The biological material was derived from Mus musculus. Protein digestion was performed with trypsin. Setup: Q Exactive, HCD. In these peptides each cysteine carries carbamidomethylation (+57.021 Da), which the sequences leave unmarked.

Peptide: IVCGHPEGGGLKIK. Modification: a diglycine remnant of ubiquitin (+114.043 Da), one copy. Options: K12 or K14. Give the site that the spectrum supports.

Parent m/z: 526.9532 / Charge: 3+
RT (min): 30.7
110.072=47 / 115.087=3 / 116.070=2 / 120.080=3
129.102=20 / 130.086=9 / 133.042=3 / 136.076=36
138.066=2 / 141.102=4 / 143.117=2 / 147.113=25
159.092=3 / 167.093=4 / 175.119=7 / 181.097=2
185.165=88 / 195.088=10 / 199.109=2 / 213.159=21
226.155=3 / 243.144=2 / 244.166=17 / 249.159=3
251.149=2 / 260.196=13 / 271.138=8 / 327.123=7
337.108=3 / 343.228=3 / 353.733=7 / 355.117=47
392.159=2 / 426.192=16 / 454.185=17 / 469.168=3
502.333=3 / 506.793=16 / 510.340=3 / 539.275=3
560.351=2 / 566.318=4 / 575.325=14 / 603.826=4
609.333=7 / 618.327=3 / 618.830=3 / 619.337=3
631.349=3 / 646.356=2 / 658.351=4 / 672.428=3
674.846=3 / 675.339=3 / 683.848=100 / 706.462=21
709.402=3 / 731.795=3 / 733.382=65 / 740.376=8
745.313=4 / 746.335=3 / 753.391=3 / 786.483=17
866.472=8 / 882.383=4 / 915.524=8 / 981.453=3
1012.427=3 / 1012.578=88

Result: site K12, IVCGHPEGGGLK[GG]IK. The ion evidence from y1 at 147.113 and y2 at 260.196 matches a modified K12 and not a modification on K14.

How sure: 0.99
What each peak is: 110.072 (imm H), 129.102 (y1-H2O), 130.086 (y1-NH3), 133.042 (imm C(cam)), 147.113 (y1), 167.093 (GH-CO internal), 185.165 (a2), 195.088 (GH internal), 213.159 (b2), 260.196 (y2), 355.117 (CGH internal), 454.185 (VCGH internal), 502.333 (y3), 506.793 (y9 2+), 566.318 (y10-H2O 2+), 575.325 (y10 2+), 603.826 (y11 2+), 672.428 (y5), 674.846 (y12-H2O 2+), 675.339 (y12-NH3 2+), 683.848 (y12 2+), 733.382 (y13 2+), 786.483 (y7), 915.524 (y8), 1012.578 (y9)